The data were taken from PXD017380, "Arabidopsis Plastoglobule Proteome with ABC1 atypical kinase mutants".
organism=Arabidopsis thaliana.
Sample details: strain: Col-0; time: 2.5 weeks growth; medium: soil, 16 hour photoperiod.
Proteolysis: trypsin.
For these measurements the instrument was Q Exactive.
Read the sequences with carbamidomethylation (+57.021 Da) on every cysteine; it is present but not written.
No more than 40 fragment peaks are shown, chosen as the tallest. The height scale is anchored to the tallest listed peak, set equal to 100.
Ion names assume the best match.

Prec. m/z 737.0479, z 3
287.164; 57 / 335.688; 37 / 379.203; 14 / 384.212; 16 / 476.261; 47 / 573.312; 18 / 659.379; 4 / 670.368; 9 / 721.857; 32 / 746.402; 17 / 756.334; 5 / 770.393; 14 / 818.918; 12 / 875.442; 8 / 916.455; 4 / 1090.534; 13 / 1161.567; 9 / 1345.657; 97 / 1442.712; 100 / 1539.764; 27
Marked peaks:
y_14: 1442.712
y_13: 1345.657
b_6^2: 287.164
b_5: 476.261
b_7^2: 335.688
y_14^2: 721.857
y_15: 1539.764
b_6: 573.312
y_7: 746.402
b_8^2: 384.212
b_4: 379.203
y_15^2: 770.393
y_10: 1090.534
y_16^2: 818.918
b_7: 670.368
y_11: 1161.567
y_8: 875.442
y_6: 659.379
Candidates: {"GHLAPPPPPPSASQESVENGIK": "confident"}
Theoretical neutral mass: 2208.1175 Da; Species: Arabidopsis thaliana